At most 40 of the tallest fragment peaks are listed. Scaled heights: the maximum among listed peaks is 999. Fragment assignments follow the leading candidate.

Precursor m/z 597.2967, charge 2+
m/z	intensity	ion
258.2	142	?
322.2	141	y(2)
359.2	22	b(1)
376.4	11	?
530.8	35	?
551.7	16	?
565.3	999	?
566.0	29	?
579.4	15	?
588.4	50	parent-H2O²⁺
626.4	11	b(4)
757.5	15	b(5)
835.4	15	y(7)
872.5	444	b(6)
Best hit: [TMT6plex]-EGPLMDM[Oxidation]R
Assignment confidence: very high, 99%
Other contenders: none
Mods: a TMT 6/10/11-plex tag on the N-terminus and oxidation on M7
Molecular formula: C46[13C]4H85N12[15N]O16S2
Monoisotopic mass: 1192.5783 Da
Bond coverage: 4 of 7
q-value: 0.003
From protein: WD repeat-containing protein 55 (WDR55, Q9H6Y2)
Location: 158-165
Protein's organism: Homo sapiens

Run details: Sample: Homo sapiens. Recorded for this sample: run type: fraction series; strain: Jurkat; material: cells; health: T-cell acute lymphoblastic leukemia cell line; time: 4 hours; tmt channels: vehicle (DMSO) x3, ALV1 1 µM, ALV2 1 µM; fraction: 15. Digestion enzyme: trypsin. MS instrument: Orbitrap Fusion Lumos | fragmentation: CID. The fragment scans are low resolution (about ±0.5 m/z).